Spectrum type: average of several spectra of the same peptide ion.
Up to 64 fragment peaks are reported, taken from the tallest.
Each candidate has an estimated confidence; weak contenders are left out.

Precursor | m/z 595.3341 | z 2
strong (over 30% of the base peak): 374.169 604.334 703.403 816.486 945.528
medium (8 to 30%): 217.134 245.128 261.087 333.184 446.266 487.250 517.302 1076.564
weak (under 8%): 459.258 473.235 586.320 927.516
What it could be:
  LMEIVSAIASR (99%)
Mods: none
Formula: C51H92N14O16S
Matched intensity: 100%
Bonds covered: 8 of 10
Stretches of unproven order: A9-R11
Fragment assignments:
m/z 703.403: y7
m/z 604.334: y6
m/z 945.528: y9
m/z 816.486: y8
m/z 374.169: b3
m/z 217.134: a2
m/z 517.302: y5
m/z 245.128: b2
m/z 1076.564: y10
m/z 487.250: b4
m/z 446.266: y4
m/z 261.087: int ME
m/z 333.184: y3
m/z 927.516: y9-H2O
m/z 586.320: b5
m/z 473.235: int MEIV
m/z 459.258: a4

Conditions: Derived from Zea mays. Fragmentation = CID.